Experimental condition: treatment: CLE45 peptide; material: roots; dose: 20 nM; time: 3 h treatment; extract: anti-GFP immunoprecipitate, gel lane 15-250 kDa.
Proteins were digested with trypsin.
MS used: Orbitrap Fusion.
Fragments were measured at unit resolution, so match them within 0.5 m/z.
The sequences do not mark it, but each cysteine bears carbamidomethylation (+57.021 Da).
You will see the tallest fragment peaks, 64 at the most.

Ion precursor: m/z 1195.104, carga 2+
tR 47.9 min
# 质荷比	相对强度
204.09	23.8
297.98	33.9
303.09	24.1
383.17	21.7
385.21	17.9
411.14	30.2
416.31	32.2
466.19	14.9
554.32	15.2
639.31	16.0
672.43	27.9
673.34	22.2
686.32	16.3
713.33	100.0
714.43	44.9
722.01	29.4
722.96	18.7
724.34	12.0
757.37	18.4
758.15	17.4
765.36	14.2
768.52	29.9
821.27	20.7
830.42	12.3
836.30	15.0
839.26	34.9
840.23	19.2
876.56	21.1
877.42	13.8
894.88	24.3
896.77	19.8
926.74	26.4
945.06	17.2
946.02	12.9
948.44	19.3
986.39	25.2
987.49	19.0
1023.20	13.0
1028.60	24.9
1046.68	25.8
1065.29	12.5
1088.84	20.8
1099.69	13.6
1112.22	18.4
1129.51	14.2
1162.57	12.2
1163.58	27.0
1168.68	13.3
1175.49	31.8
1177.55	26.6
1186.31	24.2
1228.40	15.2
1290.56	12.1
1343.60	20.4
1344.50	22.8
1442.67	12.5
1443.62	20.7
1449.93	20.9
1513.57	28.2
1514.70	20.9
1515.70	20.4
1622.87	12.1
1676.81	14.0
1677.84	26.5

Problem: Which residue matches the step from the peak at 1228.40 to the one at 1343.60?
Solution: Between the peaks lies a gap of 115.20, matching aspartate (D), for which the residue mass is 115.03.

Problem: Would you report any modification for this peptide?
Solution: Yes, namely oxidation on M9.

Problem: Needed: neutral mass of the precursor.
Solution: It is 2388.193 Da, since (m/z − 1.00728) × 2 gives that value.

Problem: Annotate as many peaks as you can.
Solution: y2+ +GK (204.09), y3+ +V (303.09), y4+ +I (416.31), y7+ +PAE (713.33), y8+ +Y (876.56), y10+ +VA (1046.68), y12+ +ED (1290.56), b6+ (639.31), b7+ +E (768.52), b8+ +A (839.26), b9+ +M[Oxidation] (986.39), b10+ +L (1099.69), b11+ +E (1228.40), b12+ +D (1343.60), b12++ (672.43), b13+ +V (1442.67), b13++ (722.01), b14+ +A (1513.57), b14++ (757.37), b15+ +Y (1676.81), b3-H2O+ (297.98), b4-H2O+ (385.21), b8-H2O+ (821.27), y10-H2O+ or y19-H2O++ (1028.60), precursor-H2O++ (1186.31), y7+ M+1 (714.43), b8+ M+1 (840.23), y8+ M+1 (877.42), b9+ M+1 (987.49), b14+ M+1 (1514.70)

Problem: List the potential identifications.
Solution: TLTSVHEAM[Oxidation]LEDVAYPAEIVGK
Match confidence: 99%

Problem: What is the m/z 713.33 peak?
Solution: m/z 713.33 is identified as y7+, representing the last 7 residues (PAEIVGK), charge 1+.